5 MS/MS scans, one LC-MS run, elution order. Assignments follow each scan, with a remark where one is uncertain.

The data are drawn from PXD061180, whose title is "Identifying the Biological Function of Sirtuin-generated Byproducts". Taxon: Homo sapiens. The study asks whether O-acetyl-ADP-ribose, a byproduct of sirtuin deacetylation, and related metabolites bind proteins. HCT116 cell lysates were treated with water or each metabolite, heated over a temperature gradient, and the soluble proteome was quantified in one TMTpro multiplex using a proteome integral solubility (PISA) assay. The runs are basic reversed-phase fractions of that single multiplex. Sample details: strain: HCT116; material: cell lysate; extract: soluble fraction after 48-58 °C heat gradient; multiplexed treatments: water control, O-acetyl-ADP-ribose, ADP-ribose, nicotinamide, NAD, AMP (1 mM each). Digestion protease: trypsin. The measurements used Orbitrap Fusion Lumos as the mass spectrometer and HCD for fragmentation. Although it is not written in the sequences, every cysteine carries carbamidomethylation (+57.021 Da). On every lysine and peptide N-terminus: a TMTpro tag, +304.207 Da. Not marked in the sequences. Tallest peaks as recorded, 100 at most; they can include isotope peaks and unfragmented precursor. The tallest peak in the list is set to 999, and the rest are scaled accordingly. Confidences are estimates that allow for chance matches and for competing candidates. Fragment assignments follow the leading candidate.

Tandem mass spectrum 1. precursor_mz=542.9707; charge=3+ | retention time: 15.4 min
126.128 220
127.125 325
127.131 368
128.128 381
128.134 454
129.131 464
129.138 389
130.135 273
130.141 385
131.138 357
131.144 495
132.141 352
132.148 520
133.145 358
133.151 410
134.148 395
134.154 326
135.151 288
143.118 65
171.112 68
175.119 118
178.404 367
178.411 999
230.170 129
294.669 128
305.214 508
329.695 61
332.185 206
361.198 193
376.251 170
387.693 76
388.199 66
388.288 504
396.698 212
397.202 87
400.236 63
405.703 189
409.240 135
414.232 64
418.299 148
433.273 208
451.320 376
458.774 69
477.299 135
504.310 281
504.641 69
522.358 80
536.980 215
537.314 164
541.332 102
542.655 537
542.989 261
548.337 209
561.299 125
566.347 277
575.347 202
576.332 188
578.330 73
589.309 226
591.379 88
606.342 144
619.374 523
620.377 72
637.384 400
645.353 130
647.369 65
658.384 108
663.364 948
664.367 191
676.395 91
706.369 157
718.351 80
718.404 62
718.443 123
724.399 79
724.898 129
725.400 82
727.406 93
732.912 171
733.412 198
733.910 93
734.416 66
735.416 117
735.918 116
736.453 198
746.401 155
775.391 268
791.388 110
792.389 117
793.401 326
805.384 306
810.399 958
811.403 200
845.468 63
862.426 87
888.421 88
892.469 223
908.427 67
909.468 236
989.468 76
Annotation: -
Ranked matches: not identified
Neutral mass: 1625.890 Da

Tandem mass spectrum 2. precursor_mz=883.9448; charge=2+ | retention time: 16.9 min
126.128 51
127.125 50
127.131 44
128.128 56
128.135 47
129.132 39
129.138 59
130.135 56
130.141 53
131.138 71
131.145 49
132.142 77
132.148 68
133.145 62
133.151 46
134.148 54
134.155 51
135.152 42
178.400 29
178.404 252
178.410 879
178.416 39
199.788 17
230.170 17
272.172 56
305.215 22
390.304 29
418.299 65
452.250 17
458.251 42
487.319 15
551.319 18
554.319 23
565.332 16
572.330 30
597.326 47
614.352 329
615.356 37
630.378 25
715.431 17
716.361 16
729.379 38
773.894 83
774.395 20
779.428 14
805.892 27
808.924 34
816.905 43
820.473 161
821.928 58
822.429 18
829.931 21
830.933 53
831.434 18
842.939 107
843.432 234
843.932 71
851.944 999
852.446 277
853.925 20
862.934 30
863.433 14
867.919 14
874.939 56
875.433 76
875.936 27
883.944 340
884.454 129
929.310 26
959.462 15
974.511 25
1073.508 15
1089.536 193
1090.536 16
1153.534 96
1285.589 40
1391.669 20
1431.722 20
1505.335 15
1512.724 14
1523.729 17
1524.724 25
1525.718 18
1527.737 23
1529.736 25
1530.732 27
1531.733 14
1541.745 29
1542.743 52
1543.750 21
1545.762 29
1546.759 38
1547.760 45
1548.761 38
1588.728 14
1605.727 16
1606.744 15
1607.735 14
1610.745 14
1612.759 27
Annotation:
126.128: tag reporter
127.125: tag reporter
127.131: tag reporter
128.128: tag reporter
128.135: tag reporter
129.132: tag reporter
129.138: tag reporter
130.135: tag reporter
130.141: tag reporter
131.138: tag reporter
131.145: tag reporter
132.142: tag reporter
132.148: tag reporter
133.145: tag reporter
133.151: tag reporter
134.148: tag reporter
134.155: tag reporter
135.152: tag reporter
272.172: y2
305.215: intact tag
390.304: a1
418.299: b1
565.332: b2
597.326: y4-NH3
614.352: y4
615.356: y4+i
630.378: b3-CH4SO
729.379: y5
851.944: parent-CH4SO^2
852.446: parent-CH4SO^2+i
874.939: parent-H2O^2
875.433: parent-NH3^2
875.936: parent-NH3^2+i
883.944: parent^2
959.462: y7
974.511: b6-CH4SO
1073.508: y8
1089.536: b7-CH4SO
1090.536: b7-CH4SO+i
1153.534: b7
1285.589: y10-CH4SO
1431.722: b9-CH4SO
Ranked matches:
1. LM(+15.99)ENTEDWRPR	secure
Chemical formula: C69[13C]7H120N20[15N]2O24S | Neutral mass: 1765.875 Da

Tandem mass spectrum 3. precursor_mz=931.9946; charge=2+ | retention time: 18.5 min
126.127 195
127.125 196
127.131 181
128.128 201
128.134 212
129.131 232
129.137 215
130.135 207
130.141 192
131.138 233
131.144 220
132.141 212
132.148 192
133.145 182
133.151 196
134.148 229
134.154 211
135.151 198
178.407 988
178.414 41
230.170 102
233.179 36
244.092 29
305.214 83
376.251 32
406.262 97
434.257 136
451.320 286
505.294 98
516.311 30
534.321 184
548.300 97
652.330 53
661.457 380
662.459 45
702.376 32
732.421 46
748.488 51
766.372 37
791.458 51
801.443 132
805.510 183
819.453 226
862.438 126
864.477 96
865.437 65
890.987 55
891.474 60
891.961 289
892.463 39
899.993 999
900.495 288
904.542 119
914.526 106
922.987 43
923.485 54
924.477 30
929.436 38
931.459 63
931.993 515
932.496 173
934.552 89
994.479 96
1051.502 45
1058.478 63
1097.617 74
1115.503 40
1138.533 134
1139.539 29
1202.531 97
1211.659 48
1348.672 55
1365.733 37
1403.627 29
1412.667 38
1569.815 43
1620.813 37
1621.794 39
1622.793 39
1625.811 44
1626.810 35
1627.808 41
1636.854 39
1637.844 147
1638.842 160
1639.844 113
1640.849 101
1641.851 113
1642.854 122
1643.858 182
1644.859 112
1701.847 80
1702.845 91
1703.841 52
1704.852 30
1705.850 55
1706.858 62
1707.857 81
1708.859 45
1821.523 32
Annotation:
126.127: tag reporter
127.125: tag reporter
127.131: tag reporter
128.128: tag reporter
128.134: tag reporter
129.131: tag reporter
129.137: tag reporter
130.135: tag reporter
130.141: tag reporter
131.138: tag reporter
131.144: tag reporter
132.141: tag reporter
132.148: tag reporter
133.145: tag reporter
133.151: tag reporter
134.148: tag reporter
134.154: tag reporter
135.151: tag reporter
305.214: intact tag
406.262: a1
434.257: b1
451.320: y1
505.294: b2
652.330: b3
661.457: y3
662.459: y3+i
702.376: b4-CH4SO
748.488: y4
766.372: b4
805.510: y5
865.437: b5-CH4SO
899.993: parent-CH4SO^2
900.495: parent-CH4SO^2+i
922.987: parent-H2O^2
923.485: parent-NH3^2
929.436: b5
931.993: parent^2
932.496: parent^2+i
934.552: y6
994.479: b6-CH4SO
1051.502: b7-CH4SO
1058.478: b6
1097.617: y7
1115.503: b7
1138.533: b8-CH4SO
1139.539: b8-CH4SO+i
1202.531: b8
1211.659: y8
1348.672: b10-CH4SO
1365.733: y10-CH4SO
1412.667: b10
Ranked matches:
1. EAM(+15.99)NYEGSPIK	secure
Chemical formula: C69[13C]14H133N15[15N]4O26S | Neutral mass: 1861.975 Da

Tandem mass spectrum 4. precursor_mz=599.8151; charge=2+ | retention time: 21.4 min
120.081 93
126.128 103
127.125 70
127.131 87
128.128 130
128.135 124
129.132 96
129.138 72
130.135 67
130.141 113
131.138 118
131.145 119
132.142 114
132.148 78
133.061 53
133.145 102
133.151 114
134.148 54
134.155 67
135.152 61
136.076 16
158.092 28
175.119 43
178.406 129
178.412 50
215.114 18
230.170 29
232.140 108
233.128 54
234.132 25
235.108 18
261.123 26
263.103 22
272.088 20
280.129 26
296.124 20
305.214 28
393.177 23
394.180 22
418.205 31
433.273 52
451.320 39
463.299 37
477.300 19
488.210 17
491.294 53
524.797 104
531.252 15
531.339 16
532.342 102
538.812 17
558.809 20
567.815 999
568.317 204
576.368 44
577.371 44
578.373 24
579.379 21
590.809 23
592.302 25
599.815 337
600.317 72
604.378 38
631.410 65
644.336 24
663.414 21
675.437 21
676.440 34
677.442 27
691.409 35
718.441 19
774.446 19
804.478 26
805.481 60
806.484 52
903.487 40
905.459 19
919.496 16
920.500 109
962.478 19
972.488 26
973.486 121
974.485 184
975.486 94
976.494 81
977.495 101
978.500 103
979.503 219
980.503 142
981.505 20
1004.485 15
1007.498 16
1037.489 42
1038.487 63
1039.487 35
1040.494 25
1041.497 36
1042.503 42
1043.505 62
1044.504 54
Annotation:
126.128: tag reporter
127.125: tag reporter
127.131: tag reporter
128.128: tag reporter
128.135: tag reporter
129.132: tag reporter
129.138: tag reporter
130.135: tag reporter
130.141: tag reporter
131.138: tag reporter
131.145: tag reporter
132.142: tag reporter
132.148: tag reporter
133.145: tag reporter
133.151: tag reporter
134.148: tag reporter
134.155: tag reporter
135.152: tag reporter
158.092: y1-NH3
175.119: y1
215.114: y2-NH3
232.140: y2
305.214: intact tag
463.299: a1
491.294: b1
531.252: y5-CH4SO
567.815: parent-CH4SO^2
568.317: parent-CH4SO^2+i
590.809: parent-H2O^2
599.815: parent^2
600.317: parent^2+i
604.378: b2
644.336: y6-CH4SO
663.414: a3
691.409: b3
774.446: b4-CH4SO
903.487: b5-CH4SO
Ranked matches:
1. WLSM(+15.99)EGR	probable
Chemical formula: C46[13C]7H84N12[15N]2O15S | Neutral mass: 1197.616 Da

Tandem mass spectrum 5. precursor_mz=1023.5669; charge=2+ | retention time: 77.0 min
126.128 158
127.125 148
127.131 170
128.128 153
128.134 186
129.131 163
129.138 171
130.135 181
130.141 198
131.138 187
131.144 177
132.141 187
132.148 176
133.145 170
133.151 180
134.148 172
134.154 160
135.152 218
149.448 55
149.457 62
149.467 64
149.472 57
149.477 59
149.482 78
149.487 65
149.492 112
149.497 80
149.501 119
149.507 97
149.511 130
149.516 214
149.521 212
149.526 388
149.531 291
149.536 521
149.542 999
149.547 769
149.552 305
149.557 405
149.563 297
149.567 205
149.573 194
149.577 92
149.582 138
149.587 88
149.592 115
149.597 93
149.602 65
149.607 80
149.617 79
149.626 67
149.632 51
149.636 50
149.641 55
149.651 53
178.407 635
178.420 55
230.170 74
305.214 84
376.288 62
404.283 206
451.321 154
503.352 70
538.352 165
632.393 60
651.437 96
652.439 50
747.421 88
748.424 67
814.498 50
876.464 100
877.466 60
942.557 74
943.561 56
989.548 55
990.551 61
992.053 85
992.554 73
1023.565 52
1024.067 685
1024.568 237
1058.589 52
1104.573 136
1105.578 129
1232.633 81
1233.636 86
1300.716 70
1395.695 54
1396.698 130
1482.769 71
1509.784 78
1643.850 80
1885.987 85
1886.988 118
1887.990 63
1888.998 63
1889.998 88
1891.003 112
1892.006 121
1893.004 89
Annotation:
126.128: tag reporter
127.125: tag reporter
127.131: tag reporter
128.128: tag reporter
128.134: tag reporter
129.131: tag reporter
129.138: tag reporter
130.135: tag reporter
130.141: tag reporter
131.138: tag reporter
131.144: tag reporter
132.141: tag reporter
132.148: tag reporter
133.145: tag reporter
133.151: tag reporter
134.148: tag reporter
134.154: tag reporter
135.152: tag reporter
305.214: intact tag
376.288: a1
404.283: b1
451.321: y1
503.352: b2
538.352: y2
632.393: b3
651.437: y3
652.439: y3+i
747.421: b4
748.424: b4+i
814.498: y4
876.464: b5
877.466: b5+i
942.557: y5
943.561: y5+i
989.548: b6
990.551: b6+i
1023.565: parent^2
1104.573: b7
1105.578: b7+i
1232.633: b8
1233.636: b8+i
1395.695: b9
Ranked matches:
1. VVEDEIDQYLSK	probable
Chemical formula: C79[13C]14H150N16[15N]4O30 | Neutral mass: 2045.119 Da